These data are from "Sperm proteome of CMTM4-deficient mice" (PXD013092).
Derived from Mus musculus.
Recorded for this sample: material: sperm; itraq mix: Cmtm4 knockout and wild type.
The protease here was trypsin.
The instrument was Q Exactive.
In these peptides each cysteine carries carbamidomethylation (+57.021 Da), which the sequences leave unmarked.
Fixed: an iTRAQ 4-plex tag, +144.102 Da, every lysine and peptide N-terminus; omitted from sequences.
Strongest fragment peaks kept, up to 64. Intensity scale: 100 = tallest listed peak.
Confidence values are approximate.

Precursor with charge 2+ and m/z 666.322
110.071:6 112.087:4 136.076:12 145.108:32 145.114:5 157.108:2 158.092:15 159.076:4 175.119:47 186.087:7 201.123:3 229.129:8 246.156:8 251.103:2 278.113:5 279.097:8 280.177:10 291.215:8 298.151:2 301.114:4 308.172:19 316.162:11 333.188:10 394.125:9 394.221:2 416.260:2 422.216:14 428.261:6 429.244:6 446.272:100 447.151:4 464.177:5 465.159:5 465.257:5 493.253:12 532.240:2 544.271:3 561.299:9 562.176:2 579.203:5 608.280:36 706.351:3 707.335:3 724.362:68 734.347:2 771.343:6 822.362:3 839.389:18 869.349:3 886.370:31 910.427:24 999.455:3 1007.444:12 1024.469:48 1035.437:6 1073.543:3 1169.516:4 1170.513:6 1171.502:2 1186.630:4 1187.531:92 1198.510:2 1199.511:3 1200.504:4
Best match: YNADYDLSAR
Conf.: very strong, 99%
Modifications: only the fixed ones; Molecular formula: C55[13C]3H86N15[15N]O20; Calculated mass: 1330.6275 Da; Matched intensity: 79%; Source protein: Metaxin-1 (Mtx1, P47802); Location: 79-88; Species: Mus musculus
Peak annotations:
ion	m/z
imm R-NH3	112.087
imm Y	136.076
intact tag	145.108
y1-H2O	157.108
y1-NH3	158.092
internal-SA	159.076
y1	175.119
internal-NA	186.087
internal-LS	201.123
y2-NH3	229.129
y2	246.156
internal-DY-CO	251.103
internal-DY	279.097
a1	280.177
internal-NAD	301.114
b1	308.172
y3-NH3	316.162
y3	333.188
internal-DYD	394.125
a2	394.221
b2	422.216
y4-H2O	428.261
y4-NH3	429.244
y4	446.272
internal-NADY	464.177
internal-ADYD	465.159
a3	465.257
b3	493.253
y5-NH3	544.271
y5	561.299
b4	608.280
y6-H2O	706.351
y6-NH3	707.335
y6	724.362
b5	771.343
y7-NH3	822.362
y7	839.389
b6-NH3	869.349
b6	886.370
y8	910.427
b7	999.455
y9-NH3	1007.444
y9	1024.469